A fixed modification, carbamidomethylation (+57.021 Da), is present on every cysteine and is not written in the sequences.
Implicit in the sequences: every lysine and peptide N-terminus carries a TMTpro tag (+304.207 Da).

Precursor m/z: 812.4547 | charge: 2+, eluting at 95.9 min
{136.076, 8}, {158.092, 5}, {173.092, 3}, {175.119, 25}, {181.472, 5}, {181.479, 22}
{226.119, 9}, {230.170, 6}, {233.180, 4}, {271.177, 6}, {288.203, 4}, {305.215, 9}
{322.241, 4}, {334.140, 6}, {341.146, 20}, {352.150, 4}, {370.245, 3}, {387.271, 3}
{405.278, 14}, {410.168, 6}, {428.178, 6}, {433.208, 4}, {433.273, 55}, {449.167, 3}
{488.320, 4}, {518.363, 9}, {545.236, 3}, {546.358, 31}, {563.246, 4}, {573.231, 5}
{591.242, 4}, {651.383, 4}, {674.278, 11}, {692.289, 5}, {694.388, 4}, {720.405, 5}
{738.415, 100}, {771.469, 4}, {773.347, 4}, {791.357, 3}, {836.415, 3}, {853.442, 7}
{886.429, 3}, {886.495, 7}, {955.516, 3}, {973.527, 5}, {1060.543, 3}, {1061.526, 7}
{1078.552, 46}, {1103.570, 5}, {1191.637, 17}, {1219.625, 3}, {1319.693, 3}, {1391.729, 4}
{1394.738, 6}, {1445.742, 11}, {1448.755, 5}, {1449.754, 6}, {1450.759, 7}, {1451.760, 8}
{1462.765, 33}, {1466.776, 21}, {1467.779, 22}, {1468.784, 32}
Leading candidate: QLPQDSYTVLR
Confidence: 0.99
Mods: only the fixed ones | Cleavages seen: 9 of 10
Matched peaks:
immonium Y	136.076
y1-17	158.092
y1	175.119
int(PQ)	226.119
y2-17	271.177
y2	288.203
cleaved tag	305.215
int(SYT-18)	334.140
int(PQD)	341.146
int(SYT)	352.150
y3-17	370.245
y3	387.271
a1	405.278
int(PQDS)	428.178
b1	433.273
y4	488.320
a2	518.363
b2	546.358
int(PQDSY)	591.242
y5	651.383
int(PQDSYT)	692.289
y6-18	720.405
y6	738.415
b4	771.469
y7-17	836.415
y7	853.442
b5	886.495
b6-18	955.516
b6	973.527
y9-18	1060.543
y9-17	1061.526
y9	1078.552
y10	1191.637
b8-18	1219.625

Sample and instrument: Species in the dataset: Homo sapiens and Mus musculus. Sample details: run type: fraction series; material: hippocampus; tmt channels: wild type and Crbn knockout mice (4 each); fraction: 7. Enzyme used for proteolysis: trypsin. These are HCD spectra acquired on Orbitrap Eclipse.